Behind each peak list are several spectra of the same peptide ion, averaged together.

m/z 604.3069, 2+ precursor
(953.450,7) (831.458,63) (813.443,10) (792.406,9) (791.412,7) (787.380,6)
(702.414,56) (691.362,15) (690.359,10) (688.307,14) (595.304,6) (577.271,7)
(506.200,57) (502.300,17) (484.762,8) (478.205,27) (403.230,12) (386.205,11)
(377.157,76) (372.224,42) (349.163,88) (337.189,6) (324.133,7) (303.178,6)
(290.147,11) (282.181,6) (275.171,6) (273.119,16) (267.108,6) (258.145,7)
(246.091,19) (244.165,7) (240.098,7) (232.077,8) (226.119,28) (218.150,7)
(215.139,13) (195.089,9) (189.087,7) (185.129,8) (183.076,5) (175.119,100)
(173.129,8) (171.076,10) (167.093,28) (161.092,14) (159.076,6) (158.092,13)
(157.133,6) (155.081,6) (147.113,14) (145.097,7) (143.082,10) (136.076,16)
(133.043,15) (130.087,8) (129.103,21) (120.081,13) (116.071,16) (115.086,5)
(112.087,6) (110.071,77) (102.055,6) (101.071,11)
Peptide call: Q[Gln->pyro-Glu]AGHEVTVIDR
Confidence: very strong
Chemical formula: C51H82N16O18
Calculated monoisotopic mass: 1206.5993 Da
Share of listed intensity explained: 65%
Backbone bonds with an ion: 8 of 10
Organism: Escherichia coli
Order taken from the database: Q1-A2, V6-T7
Matched peaks: {"102.06": "immonium E", "110.07": "immonium H", "112.09": "immonium R-NH3", "155.08": "a_2", "158.09": "y_1-NH3", "167.09": "internal GH-CO", "175.12": "y_1", "183.08": "b_2", "195.09": "internal GH", "240.10": "b_3", "267.11": "internal HE", "273.12": "y_2-NH3", "290.15": "y_2", "324.13": "internal GHE", "349.16": "a_4", "377.16": "b_4", "386.21": "y_3-NH3", "403.23": "y_3", "478.21": "a_5", "484.76": "y_8²⁺", "502.30": "y_4", "506.20": "b_5", "595.30": "parent-H2O²⁺", "688.31": "b_7-H2O", "702.41": "y_6", "787.38": "b_8-H2O", "813.44": "y_7-H2O", "831.46": "y_7"}

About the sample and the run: Species sampled: Escherichia coli. Method used for fragmentation: HCD.